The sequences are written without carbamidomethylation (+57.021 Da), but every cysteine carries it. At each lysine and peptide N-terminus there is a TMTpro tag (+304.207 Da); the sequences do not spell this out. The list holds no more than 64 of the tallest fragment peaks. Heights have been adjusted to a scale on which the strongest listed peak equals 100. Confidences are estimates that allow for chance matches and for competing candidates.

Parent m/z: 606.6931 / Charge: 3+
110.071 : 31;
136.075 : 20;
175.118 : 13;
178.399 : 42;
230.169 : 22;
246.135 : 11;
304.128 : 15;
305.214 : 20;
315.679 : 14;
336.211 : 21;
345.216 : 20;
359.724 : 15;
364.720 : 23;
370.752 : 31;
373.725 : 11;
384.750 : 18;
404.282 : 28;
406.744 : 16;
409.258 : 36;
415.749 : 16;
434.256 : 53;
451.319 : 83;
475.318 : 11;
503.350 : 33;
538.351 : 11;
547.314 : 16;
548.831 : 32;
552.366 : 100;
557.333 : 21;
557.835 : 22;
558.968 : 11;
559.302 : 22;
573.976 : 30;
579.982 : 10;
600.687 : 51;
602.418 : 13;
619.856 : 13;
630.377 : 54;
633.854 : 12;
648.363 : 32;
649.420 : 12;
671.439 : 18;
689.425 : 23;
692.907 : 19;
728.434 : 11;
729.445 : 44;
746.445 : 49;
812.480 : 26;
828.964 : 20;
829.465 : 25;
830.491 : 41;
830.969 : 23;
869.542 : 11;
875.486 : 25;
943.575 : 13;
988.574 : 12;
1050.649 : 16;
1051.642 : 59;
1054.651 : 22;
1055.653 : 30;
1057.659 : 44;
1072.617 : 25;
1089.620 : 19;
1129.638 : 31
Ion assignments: y1 (451.319), y2 (552.366), y3 (689.425), y3²⁺ (345.216), y4 (746.445), y4²⁺ (373.725), y5 (875.486), y6 (988.574), y7 (1089.620), y10²⁺ (692.907), b1 (434.256), b3 (630.377), b4 (729.445), b5 (830.491), b6 (943.575), b7 (1072.617), b8 (1129.638), b9²⁺ (633.854), y3-H2O²⁺ (336.211), y4-H2O (728.434), y4-H2O²⁺ (364.720), b5-H2O (812.480), precursor-H2O³⁺ (600.687), immonium H (110.071), tag ion (305.214)
Leading candidate: EPVVTLEGHTK (high, 99%)
PTMs: only the fixed ones | Molecular formula: C69[13C]14H138N16[15N]4O24 | Theoretical neutral mass: 1817.0544 Da | Cleavages seen: 9 of 10 | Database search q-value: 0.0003 | Protein match: Coronin-1A (CORO1A, P31146) | Order not fixed by the main ion series: P2-V3

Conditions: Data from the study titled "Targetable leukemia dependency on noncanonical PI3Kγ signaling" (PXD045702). The sample was prepared from Homo sapiens. Recorded for this sample: extract: phosphopeptide enrichment (Fe-NTA). Protease for the digest: trypsin. Fragment spectra were generated by HCD and measured on Orbitrap Fusion Lumos.